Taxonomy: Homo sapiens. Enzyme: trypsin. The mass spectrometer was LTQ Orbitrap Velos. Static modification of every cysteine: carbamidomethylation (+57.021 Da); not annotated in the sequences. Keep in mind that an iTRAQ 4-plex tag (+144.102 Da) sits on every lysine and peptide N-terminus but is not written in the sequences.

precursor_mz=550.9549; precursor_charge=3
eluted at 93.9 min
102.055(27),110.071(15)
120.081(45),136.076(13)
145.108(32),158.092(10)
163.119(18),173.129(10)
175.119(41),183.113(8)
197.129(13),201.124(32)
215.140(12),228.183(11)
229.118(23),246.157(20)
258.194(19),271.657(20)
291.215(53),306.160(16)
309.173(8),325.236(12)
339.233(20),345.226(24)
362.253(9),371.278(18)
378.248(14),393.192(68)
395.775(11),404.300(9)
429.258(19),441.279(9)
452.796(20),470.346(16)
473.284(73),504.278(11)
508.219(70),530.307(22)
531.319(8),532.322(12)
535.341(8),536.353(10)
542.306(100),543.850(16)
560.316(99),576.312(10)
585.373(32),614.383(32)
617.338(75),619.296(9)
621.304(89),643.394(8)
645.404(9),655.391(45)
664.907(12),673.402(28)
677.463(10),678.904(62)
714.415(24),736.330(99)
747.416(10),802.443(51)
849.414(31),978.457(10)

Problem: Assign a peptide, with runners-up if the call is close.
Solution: TVQSLEIDLDSMR, secure

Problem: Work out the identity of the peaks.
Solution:
ion	m/z
y1+	175.12
y2+	306.16
y3+	393.19
y4+	508.22
y5+	621.30
y6+	736.33
y7+	849.41
y8+	978.46
b1+	246.16
b2+	345.23
b3+	473.28
b4+	560.32
b5+	673.40
b6+	802.44
y1-NH3+	158.09
b4-H2O+	542.31
b5-H2O+	655.39
a4+	532.32
a5+	645.40
int. SL-CO	173.13
int. SL-H2O	183.11
int. SL	201.12
int. ID	229.12
immonium E	102.06
tag ion	145.11

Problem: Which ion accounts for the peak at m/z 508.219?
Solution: The m/z 508.219 peak is y4+, meaning the last 4 residues (DSMR), charge 1+.

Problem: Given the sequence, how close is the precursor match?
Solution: With a calculated m/z of 550.9545, the error comes to +0.8 ppm.

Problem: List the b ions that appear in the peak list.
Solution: b1, b2, b3, b4, b5 and b6.

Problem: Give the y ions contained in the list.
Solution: y1, y2, y3, y4, y5, y6, y7 and y8.